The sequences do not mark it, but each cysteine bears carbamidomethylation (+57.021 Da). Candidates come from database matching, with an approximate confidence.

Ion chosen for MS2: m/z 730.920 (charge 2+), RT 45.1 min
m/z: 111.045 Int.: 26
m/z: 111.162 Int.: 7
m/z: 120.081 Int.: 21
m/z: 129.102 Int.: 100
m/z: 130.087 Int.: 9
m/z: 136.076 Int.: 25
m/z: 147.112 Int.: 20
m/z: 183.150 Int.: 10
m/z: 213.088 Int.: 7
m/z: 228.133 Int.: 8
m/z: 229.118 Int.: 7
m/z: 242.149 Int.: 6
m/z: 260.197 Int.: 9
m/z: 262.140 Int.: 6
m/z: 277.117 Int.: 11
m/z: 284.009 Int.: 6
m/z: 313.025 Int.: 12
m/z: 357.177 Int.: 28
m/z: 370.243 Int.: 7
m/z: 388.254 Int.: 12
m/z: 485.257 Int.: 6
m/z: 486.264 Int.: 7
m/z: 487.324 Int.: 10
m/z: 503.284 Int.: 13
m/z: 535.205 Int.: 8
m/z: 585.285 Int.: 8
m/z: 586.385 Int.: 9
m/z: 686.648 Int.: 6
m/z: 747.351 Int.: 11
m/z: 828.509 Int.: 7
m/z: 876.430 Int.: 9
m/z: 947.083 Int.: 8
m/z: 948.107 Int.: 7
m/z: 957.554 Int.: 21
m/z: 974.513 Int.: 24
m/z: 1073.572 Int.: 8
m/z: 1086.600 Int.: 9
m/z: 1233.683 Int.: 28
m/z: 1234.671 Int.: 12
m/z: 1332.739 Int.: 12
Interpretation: KVFEEEIVVQIK
ID confidence: confident
Modified residues: none
Chemical formula: C68H113N15O20
Calculated monoisotopic mass: 1459.8286 Da
Intensity explained: 57%
Precursor neutral mass: 1459.825 Da
Fragment assignments:
129.102,y1-H2O
1233.683,y10
974.513,b8
957.554,y8
120.081,imm F
147.112,y1
388.254,y3
1332.739,y11
487.324,y4
260.197,y2
1086.600,y9
586.385,y5
130.087,y1-NH3
535.205,int(FEEE)
1073.572,b9
370.243,y3-H2O
828.509,y7
486.264,b4-H2O

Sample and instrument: The origin of the sample is Homo sapiens. Dissociation method: HCD.